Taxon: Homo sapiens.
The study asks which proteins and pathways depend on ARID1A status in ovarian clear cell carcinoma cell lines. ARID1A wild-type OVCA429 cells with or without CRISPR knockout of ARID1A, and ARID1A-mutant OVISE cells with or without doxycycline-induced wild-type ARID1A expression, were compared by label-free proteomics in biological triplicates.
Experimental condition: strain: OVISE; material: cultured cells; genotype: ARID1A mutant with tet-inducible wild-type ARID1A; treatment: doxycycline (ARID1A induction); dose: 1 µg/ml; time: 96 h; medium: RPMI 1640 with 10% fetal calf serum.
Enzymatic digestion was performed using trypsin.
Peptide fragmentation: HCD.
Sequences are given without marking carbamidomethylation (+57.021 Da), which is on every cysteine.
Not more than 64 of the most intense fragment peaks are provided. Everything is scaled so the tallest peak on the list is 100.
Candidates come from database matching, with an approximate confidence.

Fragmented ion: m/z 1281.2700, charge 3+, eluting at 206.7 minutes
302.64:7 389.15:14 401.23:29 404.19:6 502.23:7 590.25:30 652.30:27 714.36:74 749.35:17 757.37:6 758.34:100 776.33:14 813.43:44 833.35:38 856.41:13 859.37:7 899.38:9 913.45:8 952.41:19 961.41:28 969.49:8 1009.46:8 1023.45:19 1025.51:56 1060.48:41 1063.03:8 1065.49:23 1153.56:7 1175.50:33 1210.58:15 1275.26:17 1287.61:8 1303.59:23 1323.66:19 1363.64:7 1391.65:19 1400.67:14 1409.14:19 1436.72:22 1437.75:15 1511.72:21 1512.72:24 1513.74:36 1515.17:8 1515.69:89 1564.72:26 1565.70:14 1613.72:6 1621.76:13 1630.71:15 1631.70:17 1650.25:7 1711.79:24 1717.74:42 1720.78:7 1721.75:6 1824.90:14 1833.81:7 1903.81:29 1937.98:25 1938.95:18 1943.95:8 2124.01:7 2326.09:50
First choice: IMRPTDVPDQGLLCDLLWSDPDKDVQGWGENDR as its M+1 isotope
Reliability: good
Chemical formula: C165H254N46O56S2 | Theoretical neutral mass: 3839.7883 Da | Explained intensity: 72% | Source protein: Serine/threonine-protein phosphatase PP1-alpha catalytic subunit (PPP1CA, P62136) | Protein's organism: Homo sapiens | Measured neutral mass: 3840.788 Da (M+1 peak) | Order not shown by the fragments: I1-R3, P4-D6, P8-D9, L13-D15, P21-D22, G29-E30, N31-R33
Fragment assignments:
internal LCD 389.15
b3 401.23
y3 404.19
internal LLCD 502.23
y5 590.25
y11++ 652.30
b6 714.36
y13-H2O++ 749.35
y13++ 758.34
y6 776.33
b7 813.43
y7 833.35
b15++ 856.41
y15++ 859.37
y16++ 952.41
y8 961.41
b17++ 969.49
b9 1025.51
y9 1060.48
y18++ 1065.49
b10 1153.56
y10 1175.50
b11 1210.58
precursor-NH3+++ 1275.26
y11 1303.59
b12 1323.66
y13 1515.69
y14 1630.71
b15 1711.79
y15 1717.74
y30++ 1720.78
b16 1824.90
y16 1903.81
b17 1937.98
b20 2326.09